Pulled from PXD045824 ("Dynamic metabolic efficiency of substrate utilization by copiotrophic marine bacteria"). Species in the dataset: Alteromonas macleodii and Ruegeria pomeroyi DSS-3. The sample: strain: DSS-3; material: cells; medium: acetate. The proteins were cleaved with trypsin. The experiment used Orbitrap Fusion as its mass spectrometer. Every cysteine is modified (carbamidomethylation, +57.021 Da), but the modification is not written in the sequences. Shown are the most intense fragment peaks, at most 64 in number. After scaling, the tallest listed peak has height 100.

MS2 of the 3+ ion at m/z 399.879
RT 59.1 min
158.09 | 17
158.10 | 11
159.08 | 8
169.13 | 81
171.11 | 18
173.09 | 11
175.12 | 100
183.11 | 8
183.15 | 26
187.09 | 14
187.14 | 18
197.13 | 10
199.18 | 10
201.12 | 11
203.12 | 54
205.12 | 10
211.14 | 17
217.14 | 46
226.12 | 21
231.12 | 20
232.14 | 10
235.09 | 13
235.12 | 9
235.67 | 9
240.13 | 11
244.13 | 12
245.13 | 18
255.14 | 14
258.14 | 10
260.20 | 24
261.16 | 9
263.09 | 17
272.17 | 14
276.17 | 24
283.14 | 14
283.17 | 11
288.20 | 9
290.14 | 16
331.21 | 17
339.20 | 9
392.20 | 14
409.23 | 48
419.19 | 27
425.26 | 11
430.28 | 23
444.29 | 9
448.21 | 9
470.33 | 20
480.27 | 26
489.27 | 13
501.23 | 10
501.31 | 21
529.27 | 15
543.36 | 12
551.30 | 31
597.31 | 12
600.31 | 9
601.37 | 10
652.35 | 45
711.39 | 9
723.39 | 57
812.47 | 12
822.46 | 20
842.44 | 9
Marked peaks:
158.09  y1-NH3
175.12  y1
205.12  y3 2+
217.14  a2
226.12  int ATA-H2O
240.13  int AAP
244.13  int ATA
245.13  b2
392.20  y3-NH3
409.23  y3
480.27  y4
551.30  y5
652.35  y6
723.39  y7
822.46  y8
ID: IMMVATAAPHR [confident]
Modifications: none
Chemical formula: C51H88N16O13S2
Calculated monoisotopic mass: 1196.6158 Da
Intensity explained: 38%
Bond coverage: 8 of 10
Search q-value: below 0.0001
Protein's organism: Ruegeria pomeroyi
Measured neutral mass: 1196.615 Da
Order not fixed by the main ion series: I1-M2, P9-H10